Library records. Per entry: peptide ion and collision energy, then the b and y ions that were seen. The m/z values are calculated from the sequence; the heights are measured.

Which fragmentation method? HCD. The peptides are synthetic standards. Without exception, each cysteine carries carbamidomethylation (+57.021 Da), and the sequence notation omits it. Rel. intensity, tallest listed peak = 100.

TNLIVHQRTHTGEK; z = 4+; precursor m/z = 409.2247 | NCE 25
147.11,19.0 [y1]; 216.10,32.3 [b2]; 217.62,4.0 [y4 2+]; 286.15,3.2 [y5 2+]; 329.18,5.5 [b3];
333.18,3.2 [y3]; 365.19,21.7 [y9 3+]; 398.21,78.8 [y10 3+]; 414.72,3.5 [y7 2+]; 434.22,7.0 [y4];
435.91,42.1 [y11 3+]; 473.60,100.0 [y12 3+]; 478.75,20.2 [y8 2+]; 511.61,20.4 [y13 3+]; 547.28,54.2 [y9 2+];
571.28,2.8 [y5]; 596.81,98.0 [y10 2+]; 653.35,64.0 [y11 2+]; 709.90,3.4 [y12 2+]

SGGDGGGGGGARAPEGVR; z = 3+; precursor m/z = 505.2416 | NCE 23
145.06,20.2 [b2]; 175.12,0.7 [y1]; 202.08,13.4 [b3]; 279.16,0.8 [y5 2+]; 317.11,23.1 [b4];
331.21,1.4 [y3]; 374.13,4.3 [b5]; 392.72,0.7 [y7 2+]; 428.24,0.9 [y8 2+]; 431.15,2.1 [b6];
443.69,0.2 [b12 2+]; 456.75,2.0 [y9 2+]; 479.21,1.3 [b13 2+]; 485.26,5.6 [y10 2+]; 488.17,0.7 [b7];
513.78,12.2 [y11 2+]; 542.29,29.8 [y12 2+]; 545.20,0.1 [b8]; 557.30,1.4 [y5]; 570.80,40.5 [y13 2+];
592.26,0.2 [b15 2+]; 599.31,100.0 [y14 2+]; 656.82,32.8 [y15 2+]; 685.33,57.8 [y16 2+]; 713.84,16.0 [y17 2+];
855.48,0.2 [y8]; 957.41,0.2 [b13]

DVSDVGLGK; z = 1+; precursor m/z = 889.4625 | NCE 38
147.11,18.0 [y1]; 204.13,90.9 [y2]; 215.10,100.0 [b2]; 302.13,34.0 [b3]; 317.22,30.4 [y3];
374.24,72.9 [y4]; 417.16,45.7 [b4]; 473.31,27.6 [y5]; 516.23,4.3 [b5]; 573.25,10.7 [b6];
588.34,5.6 [y6]; 675.37,5.1 [y7]; 686.34,0.9 [b7]; 774.44,1.0 [y8]

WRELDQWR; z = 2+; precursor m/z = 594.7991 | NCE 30
175.12,24.7 [y1]; 343.19,9.3 [b2]; 359.19,0.7 [y5 2+]; 361.20,6.0 [y2]; 414.70,0.6 [b6 2+];
472.23,10.3 [b3]; 489.26,95.3 [y3]; 501.76,4.6 [y7 2+]; 507.74,0.7 [b7 2+]; 585.31,6.0 [b4];
604.28,6.5 [y4]; 700.34,100.0 [b5]; 717.37,11.2 [y5]; 828.40,23.8 [b6]; 846.41,30.3 [y6];
1014.48,11.3 [b7]

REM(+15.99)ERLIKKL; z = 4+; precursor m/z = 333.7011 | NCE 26
132.10,10.2 [y1]; 217.10,7.9 [b3 2+]; 240.11,6.3 [b5 3+]; 257.53,17.6 [y6 3+]; 260.20,46.4 [y2];
286.15,68.0 [b2]; 307.73,4.6 [y5 2+]; 359.67,100.0 [b5 2+]; 385.78,9.9 [y6 2+]; 388.29,55.4 [y3];
400.90,36.8 [b9 3+]; 416.21,45.0 [b6 2+]; 433.19,8.4 [b3]; 450.31,26.6 [y7 2+]; 472.75,7.7 [b7 2+];
501.38,8.8 [y4]; 536.80,23.1 [b8 2+]; 562.23,8.2 [b4]

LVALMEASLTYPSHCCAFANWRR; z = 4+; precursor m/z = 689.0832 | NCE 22
175.12,1.8 [y1]; 213.16,59.7 [b2]; 284.20,33.6 [b3]; 397.28,11.9 [b4]; 521.23,8.1 [y12 3+];
528.32,3.6 [b5]; 575.59,4.1 [y13 3+]; 609.27,5.2 [y14 3+]; 646.97,5.5 [y15 3+]; 675.98,13.0 [y16 3+];
699.66,19.8 [y17 3+]; 728.40,2.3 [b7]; 732.82,1.9 [y11 2+]; 742.67,25.6 [y18 3+]; 781.35,36.2 [y12 2+];
786.35,58.7 [y19 3+]; 824.05,23.9 [y20 3+]; 847.72,100.0 [y21 3+]; 862.88,12.8 [y13 2+]; 880.75,4.9 [y22 3+];
913.40,27.1 [y14 2+]; 969.95,9.2 [y15 2+]; 1013.46,18.6 [y16 2+]; 1048.98,14.4 [y17 2+]; 1113.50,9.4 [y18 2+];
1179.02,4.2 [y19 2+]

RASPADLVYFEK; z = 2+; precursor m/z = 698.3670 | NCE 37
147.11,81.0 [y1]; 276.16,21.6 [y2]; 423.22,26.3 [y3]; 586.29,12.8 [y4]; 598.29,100.0 [b6];
711.38,62.7 [b7]; 798.44,15.3 [y6]; 810.45,60.4 [b8]; 973.51,33.4 [b9]; 984.50,23.1 [y8];
1120.58,10.1 [b10]